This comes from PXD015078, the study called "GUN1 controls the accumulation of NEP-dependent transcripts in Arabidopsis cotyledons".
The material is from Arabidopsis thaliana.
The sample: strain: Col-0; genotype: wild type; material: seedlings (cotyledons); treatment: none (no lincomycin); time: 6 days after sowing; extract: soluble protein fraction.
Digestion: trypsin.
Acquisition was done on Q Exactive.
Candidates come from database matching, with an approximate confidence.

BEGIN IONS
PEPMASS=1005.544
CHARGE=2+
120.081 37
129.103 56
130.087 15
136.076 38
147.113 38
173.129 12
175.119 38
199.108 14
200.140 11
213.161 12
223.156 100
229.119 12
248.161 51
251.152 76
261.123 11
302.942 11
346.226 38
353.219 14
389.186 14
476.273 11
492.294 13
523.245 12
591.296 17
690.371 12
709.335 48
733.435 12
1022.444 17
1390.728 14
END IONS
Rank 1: HILQQLQTMNIVDLDTK, confident
Chemical formula: C87H148N24O28S
Calculated monoisotopic mass: 2009.0616 Da
Intensity explained: 63%
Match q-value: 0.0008
Species: Arabidopsis thaliana
Residues the ladder does not order: H1-I2, L3-Q4, Q7-I11, L14-D15
Interpreted peaks: 223.156 -> a2, 251.152 -> b2, 129.103 -> y1-H2O, 248.161 -> y2, 147.113 -> y1, 346.226 -> b3-H2O, 591.296 -> y5, 130.087 -> y1-NH3, 1390.728 -> y12, 492.294 -> b4, 690.371 -> y6, 733.435 -> b6, 229.119 -> int. DL, 213.161 -> int. IV, 476.273 -> y4